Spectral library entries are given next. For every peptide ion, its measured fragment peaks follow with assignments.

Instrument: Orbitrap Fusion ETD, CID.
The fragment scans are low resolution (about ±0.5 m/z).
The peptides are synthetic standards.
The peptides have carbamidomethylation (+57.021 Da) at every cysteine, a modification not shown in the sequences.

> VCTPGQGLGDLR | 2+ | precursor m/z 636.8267
-----
243.06:55
244.14:37
260.08:156 "b2+"
270.13:158 "y2-H2O+"
285.19:63
286.26:46
288.22:140 "y2+"
313.21:93
314.16:69
361.17:182 "b3+"
456.72:95 "y9++"
460.27:77 "y4+"
479.48:49
480.33:142
498.42:544 "y10-H2O++"
507.46:242 "y10++"
522.33:40
537.02:98
543.38:44
544.40:71
551.49:76
572.32:55
573.36:51 "y5+"
578.54:37
579.74:56
582.42:164
587.38:75 "y11++"
591.47:41
600.16:48
601.41:46
605.44:51
606.37:59
608.52:75
609.30:49
613.49:49
614.62:109
615.43:42
616.33:40
617.35:37
618.43:282
619.35:249
620.35:38
621.47:48
622.44:53
625.29:39 "b6-H2O+"
627.63:999 "prec-H2O++"
628.35:359
630.36:95 "y6+"
758.44:52 "y7+"
813.41:47 "b8+"
815.44:59 "y8+"
833.50:39
912.50:824 "y9+"
913.48:251 "y9+ iso1"
957.47:51 "a10+"
958.49:206
959.47:401
960.46:108
972.59:37
985.42:81 "b10+"
1013.53:439 "y10+"
1014.54:101 "y10+ iso1"
1028.50:52
1087.48:41
-----
Match probability: 99%